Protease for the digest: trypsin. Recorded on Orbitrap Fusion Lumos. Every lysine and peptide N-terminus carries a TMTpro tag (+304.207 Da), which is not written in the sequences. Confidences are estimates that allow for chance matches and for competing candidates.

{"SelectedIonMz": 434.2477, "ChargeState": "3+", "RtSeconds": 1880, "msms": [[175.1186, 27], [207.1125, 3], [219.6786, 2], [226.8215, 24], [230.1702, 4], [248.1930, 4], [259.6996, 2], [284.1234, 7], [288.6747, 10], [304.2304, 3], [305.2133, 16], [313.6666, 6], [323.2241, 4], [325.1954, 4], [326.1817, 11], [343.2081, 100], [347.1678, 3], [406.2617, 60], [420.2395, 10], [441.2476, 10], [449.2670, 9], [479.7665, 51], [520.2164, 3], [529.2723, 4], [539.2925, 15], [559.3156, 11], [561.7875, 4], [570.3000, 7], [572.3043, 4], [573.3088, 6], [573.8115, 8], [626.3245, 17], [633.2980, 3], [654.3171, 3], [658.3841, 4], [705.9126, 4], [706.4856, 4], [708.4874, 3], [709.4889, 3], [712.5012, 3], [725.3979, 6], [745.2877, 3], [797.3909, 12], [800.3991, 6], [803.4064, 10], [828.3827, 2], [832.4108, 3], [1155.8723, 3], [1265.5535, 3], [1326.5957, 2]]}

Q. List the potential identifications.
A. N[Deamidated]RVPADPAR
Conf.: confident, 99%
Alternatives: n/a

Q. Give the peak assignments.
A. 343.2081 (y3) | 479.7665 (b6++) | 175.1186 (y1) | 626.3245 (y6) | 305.2133 (tag ion) | 326.1817 (y3-NH3) | 559.3156 (b2-NH3) | 441.2476 (y8++) | 288.6747 (b2++) | 420.2395 (b1) | 284.1234 (PAD internal) | 313.6666 (y6++) | 725.3979 (y7) | 325.1954 (y3-H2O) | 658.3841 (b3-NH3) | 529.2723 (y5)

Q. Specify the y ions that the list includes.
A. y1, y3, y5, y6, y7 and y8.

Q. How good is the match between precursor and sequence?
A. Theoretical m/z 434.2479; mass error -0.6 ppm.

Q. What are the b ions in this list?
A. b1, b2 and b6.